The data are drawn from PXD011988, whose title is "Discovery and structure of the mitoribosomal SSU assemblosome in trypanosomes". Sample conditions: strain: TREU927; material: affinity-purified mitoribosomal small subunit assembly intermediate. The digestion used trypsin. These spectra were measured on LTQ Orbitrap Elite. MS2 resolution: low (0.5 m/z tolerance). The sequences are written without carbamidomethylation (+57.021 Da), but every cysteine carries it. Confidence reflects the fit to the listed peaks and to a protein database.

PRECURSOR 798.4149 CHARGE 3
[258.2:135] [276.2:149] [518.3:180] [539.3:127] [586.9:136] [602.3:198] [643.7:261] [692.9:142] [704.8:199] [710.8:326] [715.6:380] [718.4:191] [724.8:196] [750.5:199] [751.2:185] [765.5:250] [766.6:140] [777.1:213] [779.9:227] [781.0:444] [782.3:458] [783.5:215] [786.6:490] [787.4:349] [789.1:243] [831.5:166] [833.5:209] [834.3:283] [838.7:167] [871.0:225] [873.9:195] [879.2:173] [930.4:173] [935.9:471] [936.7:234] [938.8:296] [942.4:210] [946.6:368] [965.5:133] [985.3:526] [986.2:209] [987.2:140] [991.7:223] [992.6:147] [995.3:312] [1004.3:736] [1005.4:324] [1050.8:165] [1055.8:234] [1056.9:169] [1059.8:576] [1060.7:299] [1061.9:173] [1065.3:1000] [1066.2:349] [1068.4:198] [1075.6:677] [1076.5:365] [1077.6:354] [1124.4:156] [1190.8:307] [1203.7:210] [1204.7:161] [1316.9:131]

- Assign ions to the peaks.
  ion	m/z
y2	276.2
y4	518.3
y6	718.4
y7	831.5
y8	946.6
y9	1075.6
y10	1203.7
y10²⁺	602.3
y11	1316.9
y12²⁺	715.6
y13²⁺	751.2
y15²⁺	879.2
y16²⁺	935.9
y17²⁺	1004.3
y18²⁺	1068.4
b7	765.5
b10²⁺	539.3
b11	1190.8
b13²⁺	724.8
b14²⁺	782.3
b15²⁺	838.7
b16²⁺	873.9
b17²⁺	938.8
b18²⁺	995.3
b19²⁺	1059.8
b20²⁺	1124.4
y2-H2O	258.2
b19-H2O²⁺	1050.8
b7 13C	766.6
y9 13C	1076.5
y10 13C	1204.7

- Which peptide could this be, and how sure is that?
  GSNQHLQQALLKEDIAELEEK
Confidence: very strong, 99%

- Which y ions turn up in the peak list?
  y2, y4, y6, y7, y8, y9, y10, y11, y12, y13, y15, y16, y17 and y18.

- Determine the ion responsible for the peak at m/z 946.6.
  That's y8 at m/z 946.6, in other words the last 8 residues (DIAELEEK), charge 1+.

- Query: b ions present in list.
  b7, b10, b11, b13, b14, b15, b16, b17, b18, b19 and b20.

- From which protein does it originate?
  C2 domain-containing protein (Tb04.29M18.770, Q583I5), residues 215 to 235.